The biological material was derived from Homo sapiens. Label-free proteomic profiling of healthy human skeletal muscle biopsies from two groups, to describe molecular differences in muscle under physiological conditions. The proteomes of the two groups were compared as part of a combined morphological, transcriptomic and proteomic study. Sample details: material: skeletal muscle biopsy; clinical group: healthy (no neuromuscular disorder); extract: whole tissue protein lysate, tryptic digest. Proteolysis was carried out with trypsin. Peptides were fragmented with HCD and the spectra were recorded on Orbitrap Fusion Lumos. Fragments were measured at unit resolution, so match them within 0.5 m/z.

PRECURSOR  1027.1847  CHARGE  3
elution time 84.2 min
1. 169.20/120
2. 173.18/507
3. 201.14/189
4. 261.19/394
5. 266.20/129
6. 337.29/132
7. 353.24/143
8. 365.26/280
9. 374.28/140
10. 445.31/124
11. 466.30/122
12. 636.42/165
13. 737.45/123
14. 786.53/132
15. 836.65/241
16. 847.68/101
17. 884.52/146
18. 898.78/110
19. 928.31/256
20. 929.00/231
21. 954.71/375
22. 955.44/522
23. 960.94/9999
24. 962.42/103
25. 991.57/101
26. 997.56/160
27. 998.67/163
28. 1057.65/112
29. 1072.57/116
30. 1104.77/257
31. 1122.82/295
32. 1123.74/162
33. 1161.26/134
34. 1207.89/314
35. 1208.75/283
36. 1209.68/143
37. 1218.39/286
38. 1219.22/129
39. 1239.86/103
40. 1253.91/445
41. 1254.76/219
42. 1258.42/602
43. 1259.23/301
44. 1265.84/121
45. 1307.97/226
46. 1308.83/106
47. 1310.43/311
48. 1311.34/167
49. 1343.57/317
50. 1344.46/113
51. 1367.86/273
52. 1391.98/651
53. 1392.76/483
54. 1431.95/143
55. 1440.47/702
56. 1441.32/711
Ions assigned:
- 173.18: a_2
- 261.19: y_2
- 836.65: b_9
- 1122.82: y_21^2
- 1207.89: y_23^2
- 1258.42: y_24^2
- 1307.97: y_25^2
- 1343.57: y_26^2
- 1391.98: y_27^2
- 1440.47: y_28^2
Best hit: TVPPAVTGITFLSGGQSEEEASINLNAINK and a sodium ion in place of a proton (+21.982 Da), position not fixed by the fragments (probable)
Measured neutral mass: 3078.532 Da